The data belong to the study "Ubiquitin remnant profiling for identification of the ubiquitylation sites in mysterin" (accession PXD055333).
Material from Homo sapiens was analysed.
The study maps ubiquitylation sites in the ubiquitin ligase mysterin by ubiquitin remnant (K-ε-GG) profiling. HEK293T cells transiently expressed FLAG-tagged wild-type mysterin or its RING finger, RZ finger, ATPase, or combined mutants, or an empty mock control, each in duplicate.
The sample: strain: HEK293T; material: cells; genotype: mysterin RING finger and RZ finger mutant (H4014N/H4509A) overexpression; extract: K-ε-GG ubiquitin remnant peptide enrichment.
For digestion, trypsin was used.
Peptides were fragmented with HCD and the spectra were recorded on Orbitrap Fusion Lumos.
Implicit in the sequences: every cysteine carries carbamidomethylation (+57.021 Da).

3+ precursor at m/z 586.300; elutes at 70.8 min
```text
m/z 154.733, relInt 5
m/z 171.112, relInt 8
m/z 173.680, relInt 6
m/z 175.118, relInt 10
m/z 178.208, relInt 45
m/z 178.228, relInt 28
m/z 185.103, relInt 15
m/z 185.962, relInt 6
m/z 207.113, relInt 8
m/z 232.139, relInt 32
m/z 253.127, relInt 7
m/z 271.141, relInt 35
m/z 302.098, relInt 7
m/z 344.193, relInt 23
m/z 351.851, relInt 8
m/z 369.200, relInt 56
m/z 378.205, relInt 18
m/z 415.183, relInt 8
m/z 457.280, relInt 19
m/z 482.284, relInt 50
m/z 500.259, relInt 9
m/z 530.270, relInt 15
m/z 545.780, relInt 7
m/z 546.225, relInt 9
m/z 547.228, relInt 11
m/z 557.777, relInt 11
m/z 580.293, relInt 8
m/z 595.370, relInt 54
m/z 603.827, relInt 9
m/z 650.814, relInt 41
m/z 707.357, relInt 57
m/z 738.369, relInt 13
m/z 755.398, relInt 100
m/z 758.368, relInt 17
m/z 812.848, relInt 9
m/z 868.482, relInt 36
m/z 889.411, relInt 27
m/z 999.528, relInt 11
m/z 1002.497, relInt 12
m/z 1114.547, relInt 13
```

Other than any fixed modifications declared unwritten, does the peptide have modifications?
Yes. Reportable: a diglycine remnant of ubiquitin on K2.

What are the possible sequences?
1. TK(+114.04)LGEDMLCLLHGR (confidence 0.99)

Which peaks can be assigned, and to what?
171.112 → internal LG
175.118 → y1
185.103 → y3^2
232.139 → y2
302.098 → internal GED
344.193 → b2
369.200 → y3
378.205 → y6^2
415.183 → internal LGED
457.280 → b3
482.284 → y4
500.259 → y8^2
557.777 → y9^2
580.293 → prec-H2O^3
595.370 → y5
650.814 → y11^2
707.357 → y12^2
738.369 → y6-NH3
755.398 → y6
758.368 → b6
868.482 → y7
889.411 → b7
999.528 → y8
1002.497 → b8
1114.547 → y9

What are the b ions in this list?
b2, b3, b6, b7 and b8.